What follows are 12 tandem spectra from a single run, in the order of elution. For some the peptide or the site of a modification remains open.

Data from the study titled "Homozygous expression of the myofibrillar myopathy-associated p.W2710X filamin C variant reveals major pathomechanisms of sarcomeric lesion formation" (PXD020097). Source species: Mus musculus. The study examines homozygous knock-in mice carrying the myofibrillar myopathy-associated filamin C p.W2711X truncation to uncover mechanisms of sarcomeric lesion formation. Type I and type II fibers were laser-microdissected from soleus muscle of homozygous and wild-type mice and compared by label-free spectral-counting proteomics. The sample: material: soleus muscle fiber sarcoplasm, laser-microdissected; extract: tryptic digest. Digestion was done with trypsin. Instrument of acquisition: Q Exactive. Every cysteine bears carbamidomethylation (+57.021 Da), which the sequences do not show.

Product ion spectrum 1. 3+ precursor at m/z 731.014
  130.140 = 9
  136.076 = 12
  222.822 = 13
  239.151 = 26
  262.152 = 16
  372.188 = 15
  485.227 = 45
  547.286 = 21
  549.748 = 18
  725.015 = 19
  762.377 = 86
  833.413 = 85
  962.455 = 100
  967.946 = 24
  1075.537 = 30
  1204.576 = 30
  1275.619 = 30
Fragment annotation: 262.152 y2 | 547.286 y4 | 762.377 y6 | 833.413 y7 | 962.455 y8 | 1075.537 y9 | 1204.576 y10 | 1275.619 y11 | 967.946 y16++ | 239.151 b2-H2O | 485.227 b8-H2O++ | 549.748 b9-H2O++ | 725.015 parent-H2O+++ | 372.188 internal SQK(+27.99) | 136.076 imm. Y
Proposed sequence: QKYEETHAELEASQK(+27.99)ESR
Probability correct: 0.90

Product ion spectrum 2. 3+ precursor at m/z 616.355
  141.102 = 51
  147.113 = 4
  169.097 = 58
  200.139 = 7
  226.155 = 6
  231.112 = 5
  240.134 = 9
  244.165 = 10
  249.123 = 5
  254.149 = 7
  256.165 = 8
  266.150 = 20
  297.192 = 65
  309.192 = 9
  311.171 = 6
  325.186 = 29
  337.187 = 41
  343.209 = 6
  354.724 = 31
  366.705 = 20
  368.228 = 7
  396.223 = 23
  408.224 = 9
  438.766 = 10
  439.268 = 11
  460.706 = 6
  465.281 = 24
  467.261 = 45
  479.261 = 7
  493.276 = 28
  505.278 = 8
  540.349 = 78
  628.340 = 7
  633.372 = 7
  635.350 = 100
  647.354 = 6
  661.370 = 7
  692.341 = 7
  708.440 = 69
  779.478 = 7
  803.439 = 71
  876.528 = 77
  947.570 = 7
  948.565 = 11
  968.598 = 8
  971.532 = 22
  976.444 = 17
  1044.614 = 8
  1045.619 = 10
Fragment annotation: 147.113 y1 | 244.165 y2 | 540.349 y5 | 708.440 y7 | 354.724 y7++ | 779.478 y8 | 876.528 y9 | 438.766 y9++ | 947.570 y10 | 1044.614 y11 | 254.149 b2 | 325.186 b3 | 396.223 b4 | 467.261 b5 | 635.350 b7 | 366.705 b8++ | 803.439 b9 | 971.532 b11 | 226.155 a2 | 297.192 a3 | 368.228 a4 | 439.268 a5 | 141.102 internal PA-CO | 169.097 internal PA | 200.139 internal AK | 240.134 internal PAA | 266.150 internal PAP | 311.171 internal PAAA | 337.187 internal APAP | 408.224 internal PAAAP | 465.281 internal PAPAK | 479.261 internal PAAAPA | 505.278 internal PAPAPA
Proposed sequence: (+27.99)-KPAAAPAPAPAPAPAPAKPK
Probability correct: 0.70
Alternative assignments: K(+27.99)PAAAPAPAPAPAPAPAKPK (confidence 0.10)
These differ only in where the modification sits.

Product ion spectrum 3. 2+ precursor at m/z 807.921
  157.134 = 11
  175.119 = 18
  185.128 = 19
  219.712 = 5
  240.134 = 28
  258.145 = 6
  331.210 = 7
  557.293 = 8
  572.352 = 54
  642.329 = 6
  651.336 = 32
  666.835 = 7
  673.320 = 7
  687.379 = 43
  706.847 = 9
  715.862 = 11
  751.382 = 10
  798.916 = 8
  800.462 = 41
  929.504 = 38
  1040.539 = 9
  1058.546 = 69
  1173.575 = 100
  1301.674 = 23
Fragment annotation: 175.119 y1 | 331.210 y2 | 572.352 y4 | 687.379 y5 | 800.462 y6 | 929.504 y7 | 1058.546 y8 | 1173.575 y9 | 1301.674 y10 | 651.336 y10++ | 715.862 y11++ | 751.382 y12++ | 185.128 b2 | 557.293 b5 | 1040.539 y8-H2O | 642.329 y10-H2O++ | 157.134 a2 | 798.916 parent-H2O++ | 240.134 internal EK-H2O | 258.145 internal EK
Proposed sequence: IAEKDEEIDQLK(+27.99)R
Probability correct: 0.90

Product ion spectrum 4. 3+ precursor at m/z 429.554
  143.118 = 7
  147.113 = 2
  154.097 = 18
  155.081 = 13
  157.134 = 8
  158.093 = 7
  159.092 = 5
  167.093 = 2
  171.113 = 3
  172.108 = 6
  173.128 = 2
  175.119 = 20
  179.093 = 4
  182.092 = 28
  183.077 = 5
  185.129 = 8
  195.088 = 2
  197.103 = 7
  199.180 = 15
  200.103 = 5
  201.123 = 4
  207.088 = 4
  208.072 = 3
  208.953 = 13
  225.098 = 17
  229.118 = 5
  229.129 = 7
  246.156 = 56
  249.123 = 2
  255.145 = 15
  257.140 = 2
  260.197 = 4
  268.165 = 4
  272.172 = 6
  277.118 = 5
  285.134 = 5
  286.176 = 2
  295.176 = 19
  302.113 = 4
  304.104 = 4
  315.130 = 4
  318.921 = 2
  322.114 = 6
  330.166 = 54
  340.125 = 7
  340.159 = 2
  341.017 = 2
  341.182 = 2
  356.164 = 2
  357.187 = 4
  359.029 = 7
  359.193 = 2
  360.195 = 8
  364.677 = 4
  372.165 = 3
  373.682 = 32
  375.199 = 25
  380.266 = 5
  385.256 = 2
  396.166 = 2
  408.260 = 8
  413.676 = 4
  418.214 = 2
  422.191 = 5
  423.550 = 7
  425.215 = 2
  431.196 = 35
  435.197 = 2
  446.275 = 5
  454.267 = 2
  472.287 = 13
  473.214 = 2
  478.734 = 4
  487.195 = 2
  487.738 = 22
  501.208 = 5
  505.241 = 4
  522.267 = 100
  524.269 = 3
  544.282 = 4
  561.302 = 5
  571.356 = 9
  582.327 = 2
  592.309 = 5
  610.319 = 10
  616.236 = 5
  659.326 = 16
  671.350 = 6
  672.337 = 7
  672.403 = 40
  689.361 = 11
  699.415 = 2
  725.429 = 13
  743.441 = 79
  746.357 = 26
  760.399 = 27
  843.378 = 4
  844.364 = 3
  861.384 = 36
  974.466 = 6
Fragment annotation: 175.119 y1 | 246.156 y2 | 375.199 y3 | 522.267 y4 | 659.326 y5 | 330.166 y5++ | 746.357 y6 | 373.682 y6++ | 861.384 y7 | 431.196 y7++ | 974.466 y8 | 487.738 y8++ | 544.282 y9++ | 200.103 b2 | 158.093 y1-NH3 | 229.129 y2-NH3 | 357.187 y3-H2O | 505.241 y4-NH3 | 364.677 y6-H2O++ | 843.378 y7-H2O | 844.364 y7-NH3 | 422.191 y7-H2O++ | 478.734 y8-H2O++ | 182.092 b2-H2O | 183.077 b2-NH3 | 295.176 b3-H2O | 408.260 b4-H2O | 524.269 b5-NH3 | 610.319 b6-H2O | 172.108 a2 | 423.550 parent-H2O+++ | 157.134 internal AL-CO | 185.129 internal AL | 197.103 internal SH-CO | 201.123 internal ID-CO | 207.088 internal SH-H2O | 225.098 internal SH | 229.118 internal ID | 249.123 internal FE-CO | 257.140 internal HF-CO | 277.118 internal FE | 285.134 internal HF | 322.114 internal DSH-H2O | 340.125 internal DSH | 372.165 internal SHF | 487.195 internal DSHF | 501.208 internal SHFE
Proposed sequence: QALIDSHFEAR
Probability correct: 0.99

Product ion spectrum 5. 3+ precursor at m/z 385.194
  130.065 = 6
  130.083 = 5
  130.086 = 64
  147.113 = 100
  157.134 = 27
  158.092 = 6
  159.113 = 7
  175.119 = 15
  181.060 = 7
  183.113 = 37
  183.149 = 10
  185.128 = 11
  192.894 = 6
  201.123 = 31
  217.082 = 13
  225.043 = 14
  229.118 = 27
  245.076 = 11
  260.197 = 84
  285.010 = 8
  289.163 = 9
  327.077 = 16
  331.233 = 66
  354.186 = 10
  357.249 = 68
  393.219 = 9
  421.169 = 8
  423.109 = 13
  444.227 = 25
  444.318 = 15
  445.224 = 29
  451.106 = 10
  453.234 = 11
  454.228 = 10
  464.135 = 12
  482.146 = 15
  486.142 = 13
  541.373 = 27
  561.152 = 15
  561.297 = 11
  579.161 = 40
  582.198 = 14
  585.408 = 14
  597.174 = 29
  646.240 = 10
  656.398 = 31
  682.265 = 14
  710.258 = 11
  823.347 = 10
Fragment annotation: 147.113 y1 | 260.197 y2 | 331.233 y3 | 444.318 y4 | 229.118 b2 | 582.198 b5 | 710.258 b6 | 823.347 b7 | 130.086 y1-NH3 | 454.228 y8-H2O++ | 201.123 a2 | 682.265 a6 | 157.134 internal LA-CO | 185.128 internal LA | 225.043 internal E(+23.96)A | 482.146 internal E(+23.96)AEQ
Proposed sequence: LDEAEQLALK with an aluminium ion in place of three protons (+23.958 Da) (unlocalised)
Probability correct: 0.45
Alternative assignments: LDEAEQIALK + an aluminium ion in place of three protons (+23.958 Da) (site open) (confidence 0.45)
Mass alone cannot separate the I and L versions.

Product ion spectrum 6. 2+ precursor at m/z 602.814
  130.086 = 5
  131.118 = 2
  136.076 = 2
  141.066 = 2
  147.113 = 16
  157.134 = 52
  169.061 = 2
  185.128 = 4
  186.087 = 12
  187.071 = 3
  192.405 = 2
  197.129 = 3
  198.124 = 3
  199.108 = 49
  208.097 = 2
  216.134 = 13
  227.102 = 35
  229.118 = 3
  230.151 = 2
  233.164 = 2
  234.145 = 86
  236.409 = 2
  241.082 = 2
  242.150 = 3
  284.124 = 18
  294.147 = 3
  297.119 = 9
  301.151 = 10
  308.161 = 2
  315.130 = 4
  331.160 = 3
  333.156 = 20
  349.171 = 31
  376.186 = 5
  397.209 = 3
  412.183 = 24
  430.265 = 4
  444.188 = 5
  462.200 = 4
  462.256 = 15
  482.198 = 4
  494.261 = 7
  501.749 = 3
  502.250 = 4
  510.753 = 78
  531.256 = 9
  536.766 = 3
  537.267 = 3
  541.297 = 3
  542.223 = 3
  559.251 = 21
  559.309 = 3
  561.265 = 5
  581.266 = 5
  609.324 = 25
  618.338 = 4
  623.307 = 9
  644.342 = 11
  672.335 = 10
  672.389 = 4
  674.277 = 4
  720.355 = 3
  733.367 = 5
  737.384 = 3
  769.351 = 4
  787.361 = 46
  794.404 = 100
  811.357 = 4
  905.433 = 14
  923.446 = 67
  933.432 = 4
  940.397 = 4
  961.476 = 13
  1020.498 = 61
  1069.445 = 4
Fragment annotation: 147.113 y1 | 234.145 y2 | 349.171 y3 | 462.256 y4 | 609.324 y5 | 737.384 y6 | 794.404 y7 | 923.446 y8 | 1020.498 y9 | 510.753 y9++ | 185.128 b2 | 130.086 y1-NH3 | 216.134 y2-H2O | 331.160 y3-H2O | 720.355 y6-NH3 | 905.433 y8-H2O | 501.749 y9-H2O++ | 157.134 a2 | 169.061 internal EG-H2O | 186.087 internal GQ | 187.071 internal EG | 199.108 internal PE-CO | 227.102 internal PE | 229.118 internal ID | 284.124 internal PEG | 297.119 internal EGQ-H2O | 315.130 internal EGQ | 333.156 internal GQF | 376.186 internal FID | 397.209 internal IPEG | 412.183 internal PEGQ | 462.200 internal EGQF | 559.251 internal PEGQF | 672.335 internal PEGQFI | 502.250 y9-H2O++ M+1
Proposed sequence: AIPEGQFIDSK
Probability correct: 0.99

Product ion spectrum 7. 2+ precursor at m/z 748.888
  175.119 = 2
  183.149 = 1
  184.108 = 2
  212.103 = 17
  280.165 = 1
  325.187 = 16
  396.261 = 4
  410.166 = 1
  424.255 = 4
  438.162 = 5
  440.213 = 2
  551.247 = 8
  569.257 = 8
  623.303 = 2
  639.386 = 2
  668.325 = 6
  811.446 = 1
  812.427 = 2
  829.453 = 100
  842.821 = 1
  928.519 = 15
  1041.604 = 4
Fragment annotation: 175.119 y1 | 829.453 y7 | 928.519 y8 | 1041.604 y9 | 569.257 b5 | 668.325 b6 | 811.446 y7-H2O | 812.427 y7-NH3 | 438.162 b4-H2O | 551.247 b5-H2O | 184.108 internal PN-CO | 212.103 internal PN | 325.187 internal PNL | 424.255 internal PNLV | 440.213 internal DPNL
Proposed sequence: EDPNLVPSISNK(+27.99)R
Probability correct: 0.40

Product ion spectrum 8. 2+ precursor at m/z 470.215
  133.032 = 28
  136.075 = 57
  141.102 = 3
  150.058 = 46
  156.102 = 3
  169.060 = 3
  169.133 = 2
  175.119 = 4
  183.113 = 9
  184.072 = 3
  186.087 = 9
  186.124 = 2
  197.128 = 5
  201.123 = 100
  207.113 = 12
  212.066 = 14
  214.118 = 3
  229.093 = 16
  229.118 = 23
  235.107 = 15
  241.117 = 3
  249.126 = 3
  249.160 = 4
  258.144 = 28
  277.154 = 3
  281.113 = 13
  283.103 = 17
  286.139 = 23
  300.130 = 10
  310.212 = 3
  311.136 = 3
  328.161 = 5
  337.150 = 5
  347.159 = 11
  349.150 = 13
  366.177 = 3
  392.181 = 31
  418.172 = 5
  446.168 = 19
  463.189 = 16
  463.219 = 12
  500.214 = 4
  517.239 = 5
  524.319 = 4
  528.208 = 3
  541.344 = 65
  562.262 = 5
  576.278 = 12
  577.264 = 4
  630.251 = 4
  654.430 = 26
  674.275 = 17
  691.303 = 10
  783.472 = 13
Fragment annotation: 150.058 y1 | 249.126 y2 | 229.118 b2 | 392.181 b3 | 463.219 b4 | 577.264 b5 | 691.303 b6 | 674.275 b6-NH3 | 201.123 a2 | 186.087 internal AN | 186.124 internal NV-CO | 207.113 internal YA-CO | 214.118 internal NV | 229.093 internal NN | 235.107 internal YA | 249.160 internal LY-CO | 277.154 internal LY | 300.130 internal ANN | 328.161 internal NNV | 349.150 internal YAN | 463.189 internal YANN | 136.075 imm. Y
Proposed sequence: DLYANNVM
Probability correct: 0.99

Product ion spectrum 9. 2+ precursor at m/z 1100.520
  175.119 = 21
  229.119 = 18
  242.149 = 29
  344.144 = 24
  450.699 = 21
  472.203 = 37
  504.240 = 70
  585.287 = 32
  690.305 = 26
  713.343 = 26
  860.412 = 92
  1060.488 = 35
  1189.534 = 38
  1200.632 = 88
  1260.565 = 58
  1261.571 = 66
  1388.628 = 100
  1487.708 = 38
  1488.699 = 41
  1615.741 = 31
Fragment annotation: 175.119 y1 | 504.240 y4 | 690.305 y6 | 860.412 y8 | 1060.488 y10 | 1189.534 y11 | 1260.565 y12 | 1388.628 y13 | 1487.708 y14 | 1615.741 y15 | 344.144 b3 | 472.203 b4 | 585.287 b5 | 713.343 b6 | 229.119 internal DL | 242.149 internal LQ | 1261.571 y12 M+1 | 1488.699 y14 M+1
Proposed sequence: N(+0.98)DLQLQVQAEAEGLADAEER
Probability correct: 0.95

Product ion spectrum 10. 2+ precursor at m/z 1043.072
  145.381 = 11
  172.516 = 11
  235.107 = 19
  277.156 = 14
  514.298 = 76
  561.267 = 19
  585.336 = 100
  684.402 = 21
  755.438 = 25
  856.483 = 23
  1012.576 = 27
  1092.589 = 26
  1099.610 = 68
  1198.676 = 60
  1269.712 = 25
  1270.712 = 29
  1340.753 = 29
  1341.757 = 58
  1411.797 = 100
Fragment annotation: 514.298 y4 | 585.336 y5 | 684.402 y6 | 755.438 y7 | 856.483 y8 | 1012.576 y9 | 1099.610 y10 | 1198.676 y11 | 1269.712 y12 | 1340.753 y13 | 1411.797 y14 | 561.267 b6 | 235.107 a2 | 1270.712 y12 M+1
Proposed sequence: DFLAGGIAAAVSK(+27.99)TAVAPIER
Probability correct: 0.90

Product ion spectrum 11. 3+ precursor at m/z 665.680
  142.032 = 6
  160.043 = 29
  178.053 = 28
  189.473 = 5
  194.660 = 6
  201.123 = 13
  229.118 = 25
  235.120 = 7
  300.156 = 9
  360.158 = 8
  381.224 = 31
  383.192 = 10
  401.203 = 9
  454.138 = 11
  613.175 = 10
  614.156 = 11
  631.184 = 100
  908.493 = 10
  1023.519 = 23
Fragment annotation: 381.224 y3 | 908.493 y9 | 1023.519 y10 | 229.118 b2 | 300.156 b3 | 401.203 b4 | 383.192 b4-H2O | 201.123 a2 | 360.158 internal VEM
Proposed sequence: (+27.99)-SIATVEMVIDGATGQLPHK
Probability correct: 0.30
Alternative assignments: S(+27.99)IATVEMVIDGATGQLPHK (confidence 0.05)
These differ only in where the modification sits.

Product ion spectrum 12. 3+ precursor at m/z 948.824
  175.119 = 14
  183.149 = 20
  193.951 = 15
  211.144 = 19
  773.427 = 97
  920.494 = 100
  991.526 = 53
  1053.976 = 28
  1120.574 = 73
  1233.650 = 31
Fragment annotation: 175.119 y1 | 773.427 y7 | 920.494 y8 | 991.526 y9 | 1120.574 y10 | 1233.650 y11 | 183.149 internal PL-CO | 211.144 internal PL
Proposed sequence: MQGTLEDQIISANPLLEAFGNAK(+27.99)TVR
Probability correct: 0.40